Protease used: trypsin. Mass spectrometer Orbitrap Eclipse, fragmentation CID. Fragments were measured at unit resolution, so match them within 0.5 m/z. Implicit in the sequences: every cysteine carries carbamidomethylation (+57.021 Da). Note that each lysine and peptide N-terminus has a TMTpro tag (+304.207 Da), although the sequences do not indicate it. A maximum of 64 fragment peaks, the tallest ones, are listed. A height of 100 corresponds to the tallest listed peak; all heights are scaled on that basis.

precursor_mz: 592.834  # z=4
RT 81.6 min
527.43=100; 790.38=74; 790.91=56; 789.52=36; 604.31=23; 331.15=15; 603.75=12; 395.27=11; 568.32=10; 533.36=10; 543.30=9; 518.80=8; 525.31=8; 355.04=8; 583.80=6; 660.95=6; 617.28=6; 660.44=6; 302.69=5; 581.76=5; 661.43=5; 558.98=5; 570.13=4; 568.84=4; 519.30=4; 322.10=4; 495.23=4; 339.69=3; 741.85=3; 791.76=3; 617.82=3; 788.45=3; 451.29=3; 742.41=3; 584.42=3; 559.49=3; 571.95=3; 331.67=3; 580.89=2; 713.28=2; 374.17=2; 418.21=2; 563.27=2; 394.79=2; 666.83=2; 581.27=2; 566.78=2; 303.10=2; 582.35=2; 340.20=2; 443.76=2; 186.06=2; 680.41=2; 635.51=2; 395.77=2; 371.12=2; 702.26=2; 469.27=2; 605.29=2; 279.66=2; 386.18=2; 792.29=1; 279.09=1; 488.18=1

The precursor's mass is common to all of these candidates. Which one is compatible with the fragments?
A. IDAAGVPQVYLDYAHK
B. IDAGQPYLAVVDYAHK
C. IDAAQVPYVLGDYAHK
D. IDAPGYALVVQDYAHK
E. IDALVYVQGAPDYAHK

IDAGQPYLAVVDYAHK, candidate B. Count of matched b and y ions: 6 for A, 16 for B, 6 for C, 6 for D and 6 for E.

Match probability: 99%
Peak labels: 331.15 -> b4^2 | 395.27 -> b5^2 | 418.21 -> b1 | 451.29 -> y1 | 527.43 -> y11^3 | 533.36 -> b2 | 568.32 -> y7^2 | 603.75 -> y8^2 | 604.31 -> b3 | 605.29 -> b3 isotope | 660.44 -> y9^2 | 789.52 -> b5 | 790.38 -> y11^2